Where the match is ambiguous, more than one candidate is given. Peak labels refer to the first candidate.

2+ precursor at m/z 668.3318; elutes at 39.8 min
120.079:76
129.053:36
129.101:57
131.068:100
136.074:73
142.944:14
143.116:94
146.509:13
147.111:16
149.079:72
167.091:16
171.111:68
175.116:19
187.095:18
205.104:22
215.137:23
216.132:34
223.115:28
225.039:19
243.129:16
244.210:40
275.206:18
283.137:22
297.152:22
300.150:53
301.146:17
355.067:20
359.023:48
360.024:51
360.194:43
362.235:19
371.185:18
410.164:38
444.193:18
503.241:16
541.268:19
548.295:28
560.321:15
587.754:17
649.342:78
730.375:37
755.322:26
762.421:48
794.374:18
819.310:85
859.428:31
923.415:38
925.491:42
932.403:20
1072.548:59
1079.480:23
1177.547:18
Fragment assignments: y1 +R (175.116), y3 +GQ (360.194), y7 (794.374), y8 +E (923.415), b2 +GI (171.111), b3 +E (300.150), y7-CH4SO (730.375), a2 (143.116)
Candidate peptides:
1. GIELESM[+15.9949]SIGQR: very high
Molecular formula: C54H94N16O21S; Theoretical neutral mass: 1334.6500 Da; Share of listed intensity explained: 20%; Bond coverage: 6 of 11
Probable co-eluting peptide: M[+15.9949]KEGQNDIFYITGESKK, charge 3, m/z 668.66; its peaks: y1 (147.111), y2 (275.206), y3 (362.235), y5 (548.295), y6 (649.342), y7 (762.421), y8 (925.491), b8 (932.403), y9 (1072.548)

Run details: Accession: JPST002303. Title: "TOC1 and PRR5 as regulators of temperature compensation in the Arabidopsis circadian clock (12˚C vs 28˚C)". This one is from Arabidopsis thaliana. Enzymatic digestion was performed using trypsin. These are HCD spectra acquired on Orbitrap Exploris 480.